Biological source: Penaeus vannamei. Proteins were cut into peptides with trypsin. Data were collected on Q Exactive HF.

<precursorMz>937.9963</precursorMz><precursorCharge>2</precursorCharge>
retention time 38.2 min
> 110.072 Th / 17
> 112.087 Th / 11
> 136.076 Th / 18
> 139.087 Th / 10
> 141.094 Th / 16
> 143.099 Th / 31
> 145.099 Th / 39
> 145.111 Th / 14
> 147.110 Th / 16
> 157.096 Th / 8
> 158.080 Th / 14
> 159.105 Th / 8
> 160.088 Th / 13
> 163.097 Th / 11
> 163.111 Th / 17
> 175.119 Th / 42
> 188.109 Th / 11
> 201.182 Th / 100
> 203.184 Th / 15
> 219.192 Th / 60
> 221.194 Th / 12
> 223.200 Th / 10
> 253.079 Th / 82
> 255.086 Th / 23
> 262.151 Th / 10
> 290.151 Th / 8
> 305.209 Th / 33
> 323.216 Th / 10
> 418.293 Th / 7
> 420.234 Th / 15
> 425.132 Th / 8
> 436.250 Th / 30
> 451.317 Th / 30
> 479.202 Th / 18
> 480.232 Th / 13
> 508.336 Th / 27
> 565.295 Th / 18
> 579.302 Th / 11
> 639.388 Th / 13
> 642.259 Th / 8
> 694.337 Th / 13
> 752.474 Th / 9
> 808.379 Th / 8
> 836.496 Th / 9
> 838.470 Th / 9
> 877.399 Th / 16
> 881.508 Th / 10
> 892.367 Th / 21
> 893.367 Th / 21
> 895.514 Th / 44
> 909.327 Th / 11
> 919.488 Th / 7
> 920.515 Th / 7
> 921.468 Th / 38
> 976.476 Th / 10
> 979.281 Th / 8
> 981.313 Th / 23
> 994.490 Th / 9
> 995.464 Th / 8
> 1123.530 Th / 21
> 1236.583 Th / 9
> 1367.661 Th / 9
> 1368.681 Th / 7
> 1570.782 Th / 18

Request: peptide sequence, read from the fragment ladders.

Precursor m/z 937.9963 at 2+ works out to 1873.978 Da neutral mass.

y series, read from the C-terminus, starting from water plus a proton (19.018):
y1 451.317: +432.299 = K(+304.21)
y2 508.336: +57.019 = G
y3 639.388: +131.052 = M
y4 752.474: +113.086 = L/I
y5 881.508: +129.034 = E
Step from the final y ion to the whole peptide (MH+): 993.48 = a gap that this step does not resolve

b series (read from the N-terminus; start 1.007, a proton):
b1 436.250: +435.243 = M with the terminal +304.21
b2 565.295: +129.045 = E
b3 694.337: +129.042 = E
b4 808.379: +114.042 = N
b6 994.490: +186.111 = possibly S + V (order not shown)
b7 1123.530: +129.040 = E
b9 1367.661: +244.131 = possibly F + P, or L/I + M (order not shown)
From the final b ion to the whole peptide (MH+ minus water): 489.31 = possibly G + K(+304.21) (order not shown)

Partial sequence: (+304.21)-MEEN<186.111>ELMGK(+304.21). Each L may be isoleucine.

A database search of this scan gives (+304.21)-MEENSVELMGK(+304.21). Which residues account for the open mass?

SV weighs 186.100, for the gap of 186.111.
Total: 1873.974 Da calculated, 1873.978 Da from the precursor.

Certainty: very high
What each peak is:
ion	m/z
b1	436.250
y1	451.317
y2	508.336
b7	1123.530
b2	565.295
b5-H2O	877.399
y3	639.388
b3	694.337
y5	881.508
b6-H2O	976.476
y4	752.474
b9	1367.661
b6	994.490
b4	808.379